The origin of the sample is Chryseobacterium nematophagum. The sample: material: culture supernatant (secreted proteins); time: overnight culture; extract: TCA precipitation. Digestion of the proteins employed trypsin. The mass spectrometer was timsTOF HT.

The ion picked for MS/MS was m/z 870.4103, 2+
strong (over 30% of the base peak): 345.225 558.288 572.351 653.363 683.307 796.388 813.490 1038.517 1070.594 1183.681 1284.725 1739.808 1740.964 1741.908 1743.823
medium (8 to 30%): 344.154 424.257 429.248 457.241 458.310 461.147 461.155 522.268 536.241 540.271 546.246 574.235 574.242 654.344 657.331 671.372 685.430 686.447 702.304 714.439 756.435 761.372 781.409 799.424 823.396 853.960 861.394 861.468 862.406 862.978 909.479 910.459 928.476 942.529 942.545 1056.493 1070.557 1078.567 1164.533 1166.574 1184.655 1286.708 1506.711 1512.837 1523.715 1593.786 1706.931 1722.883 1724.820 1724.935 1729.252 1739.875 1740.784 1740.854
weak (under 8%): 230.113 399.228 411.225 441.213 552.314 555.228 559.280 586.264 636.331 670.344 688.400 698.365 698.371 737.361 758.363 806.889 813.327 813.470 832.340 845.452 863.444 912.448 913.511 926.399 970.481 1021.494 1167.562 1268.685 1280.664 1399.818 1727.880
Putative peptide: DTEDLQELLFEEMK
Match confidence: highly likely
Chemical formula: C75H118N16O29S | Matched intensity: 15% | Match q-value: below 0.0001 | Neutral mass: 1738.806 Da
Identified fragments:
mz,ion
536.241,y4
683.307,y5
796.388,y6
909.479,y7
1038.517,y8
1166.574,y9
1523.715,y12
461.155,b4
574.235,b5
702.304,b6
1021.494,y8-17
1506.711,y12-17
813.327,b7-18
926.399,b8-18
861.394,precursor-18^2+
1739.808,precursor
Looks chimeric with: TQNLTIQEQLNIGIR, charge 2, m/z 870.98; its peaks: b2 230.113, b3 344.154, y3 345.225, b4 457.241, y4 458.310, b5 558.288, y5 572.351, b6 671.372, y7 813.490, b8 928.476, y9 1070.594, y10 1183.681, y11 1284.725